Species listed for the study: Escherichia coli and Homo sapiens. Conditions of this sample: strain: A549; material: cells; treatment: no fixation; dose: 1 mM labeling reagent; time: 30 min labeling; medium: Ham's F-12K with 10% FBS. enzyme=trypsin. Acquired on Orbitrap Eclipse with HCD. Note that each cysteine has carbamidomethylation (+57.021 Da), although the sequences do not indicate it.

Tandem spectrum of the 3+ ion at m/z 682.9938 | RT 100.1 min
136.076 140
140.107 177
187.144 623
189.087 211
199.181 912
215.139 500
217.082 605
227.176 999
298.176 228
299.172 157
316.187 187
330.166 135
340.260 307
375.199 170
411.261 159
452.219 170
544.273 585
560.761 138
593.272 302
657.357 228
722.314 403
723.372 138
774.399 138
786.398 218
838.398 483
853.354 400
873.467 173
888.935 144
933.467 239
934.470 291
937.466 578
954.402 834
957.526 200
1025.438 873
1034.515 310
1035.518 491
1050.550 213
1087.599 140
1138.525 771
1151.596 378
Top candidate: NK(+56.03)SNEDQSMGNWQIK(+56.03)R - low
Observed mass: 2045.960 Da
Fragment annotation:
136.076 140 n/a
140.107 177 n/a
187.144 623 n/a
189.087 211 n/a
199.181 912 n/a
215.139 500 n/a
217.082 605 n/a
227.176 999 n/a
298.176 228 n/a
299.172 157 b(2)
316.187 187 n/a
330.166 135 n/a
340.260 307 n/a
375.199 170 n/a
411.261 159 n/a
452.219 170 n/a
544.273 585 n/a
560.761 138 n/a
593.272 302 n/a
657.357 228 n/a
722.314 403 n/a
723.372 138 n/a
774.399 138 n/a
786.398 218 n/a
838.398 483 n/a
853.354 400 n/a
873.467 173 n/a
888.935 144 n/a
933.467 239 n/a
934.470 291 n/a
937.466 578 n/a
954.402 834 n/a
957.526 200 y(7)
1025.438 873 n/a
1034.515 310 n/a
1035.518 491 n/a
1050.550 213 n/a
1087.599 140 n/a
1138.525 771 n/a
1151.596 378 n/a